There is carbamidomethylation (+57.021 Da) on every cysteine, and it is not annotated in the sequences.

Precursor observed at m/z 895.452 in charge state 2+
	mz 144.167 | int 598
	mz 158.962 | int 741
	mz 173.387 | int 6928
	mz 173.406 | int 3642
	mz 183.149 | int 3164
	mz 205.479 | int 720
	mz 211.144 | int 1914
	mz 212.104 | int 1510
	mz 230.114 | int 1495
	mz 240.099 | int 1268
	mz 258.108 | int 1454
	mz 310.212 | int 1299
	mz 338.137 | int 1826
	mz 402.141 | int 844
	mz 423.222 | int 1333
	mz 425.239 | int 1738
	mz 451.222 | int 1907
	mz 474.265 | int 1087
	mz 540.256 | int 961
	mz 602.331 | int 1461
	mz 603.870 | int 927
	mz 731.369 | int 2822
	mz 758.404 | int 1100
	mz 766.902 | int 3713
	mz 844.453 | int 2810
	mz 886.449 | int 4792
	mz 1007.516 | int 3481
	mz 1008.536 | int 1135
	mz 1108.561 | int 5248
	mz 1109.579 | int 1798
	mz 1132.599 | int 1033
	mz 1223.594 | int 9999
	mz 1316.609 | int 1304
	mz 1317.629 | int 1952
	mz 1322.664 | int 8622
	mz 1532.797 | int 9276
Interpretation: QEPIVDTYLEQVEAR, near certain, 99%
Modified residues: none | Monoisotopic mass: 1788.8894 Da | Explained intensity: 72% | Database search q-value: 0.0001 | Protein's organism: Ferrimicrobium acidiphilum
Peak assignments:
y10: 1223.594
y13: 1532.797
y11: 1322.664
y9: 1108.561
precursor-H2O 2+: 886.449
y13 2+: 766.902
y8: 1007.516
internal-PI-CO: 183.149
y6: 731.369
y7: 844.453
internal-PI: 211.144
b4-NH3: 451.222
b3-NH3: 338.137
internal-PIVD: 425.239
a2: 230.114
y5: 602.331
b2: 258.108
internal-PIV: 310.212
b2-H2O: 240.099
y4: 474.265

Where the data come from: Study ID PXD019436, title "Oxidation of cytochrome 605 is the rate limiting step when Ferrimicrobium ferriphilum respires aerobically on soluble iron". In terms of species, the sample is from Ferrimicrobium acidiphilum DSM 19497. Sample details: run type: fraction series; strain: DSM 19497; material: cells; fraction: basic reverse phase fraction 05. Proteolytic enzyme: trypsin. Fragmentation: HCD; instrument: Orbitrap Fusion.